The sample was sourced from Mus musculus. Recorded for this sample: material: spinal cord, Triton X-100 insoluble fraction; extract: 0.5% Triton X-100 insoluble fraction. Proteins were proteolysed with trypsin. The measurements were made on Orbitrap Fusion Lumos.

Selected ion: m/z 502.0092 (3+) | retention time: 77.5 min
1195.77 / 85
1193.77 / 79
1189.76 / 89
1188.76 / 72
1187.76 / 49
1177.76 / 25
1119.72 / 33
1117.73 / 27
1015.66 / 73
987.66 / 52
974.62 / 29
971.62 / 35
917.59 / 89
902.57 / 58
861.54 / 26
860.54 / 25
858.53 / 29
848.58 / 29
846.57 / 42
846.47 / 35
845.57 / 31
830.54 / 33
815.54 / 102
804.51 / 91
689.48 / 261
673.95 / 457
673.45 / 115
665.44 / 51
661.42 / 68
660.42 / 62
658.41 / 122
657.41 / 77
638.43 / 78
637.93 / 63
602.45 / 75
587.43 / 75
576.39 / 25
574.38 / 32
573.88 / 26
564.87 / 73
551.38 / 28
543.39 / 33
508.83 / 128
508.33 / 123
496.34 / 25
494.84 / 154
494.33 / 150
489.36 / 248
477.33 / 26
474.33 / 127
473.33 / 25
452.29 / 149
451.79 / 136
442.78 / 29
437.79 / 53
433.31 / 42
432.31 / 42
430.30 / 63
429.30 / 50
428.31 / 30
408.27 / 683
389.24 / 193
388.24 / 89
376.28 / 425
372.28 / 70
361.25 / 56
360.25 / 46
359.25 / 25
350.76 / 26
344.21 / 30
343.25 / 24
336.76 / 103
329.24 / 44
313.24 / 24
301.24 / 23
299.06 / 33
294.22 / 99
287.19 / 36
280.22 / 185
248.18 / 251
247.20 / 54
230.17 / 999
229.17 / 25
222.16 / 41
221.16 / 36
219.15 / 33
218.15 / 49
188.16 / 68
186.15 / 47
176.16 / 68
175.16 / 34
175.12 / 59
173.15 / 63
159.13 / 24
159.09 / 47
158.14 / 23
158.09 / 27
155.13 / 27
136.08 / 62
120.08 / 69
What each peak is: y1 376.28, y2 489.36, y3 602.45, y4 689.48, y5 804.51, y6 917.59, b1 587.43, b1++ 294.22, b2++ 350.76, b3 815.54, b3++ 408.27, b4 902.57, b4++ 451.79, b5 1015.66, b5++ 508.33, b6++ 564.87, y1-NH3 359.25, b4-H2O++ 442.78, a5 987.66, whole tag 230.17, b4++ iso1 452.29, b5++ iso1 508.83
Possible sequences:
1. (tmt)-K(tmt)IDSLLK(tmt) [0.50]
2. (tmt)-K(tmt)LDSLLK(tmt) [0.50]
The sequence fits with Ile and with Leu.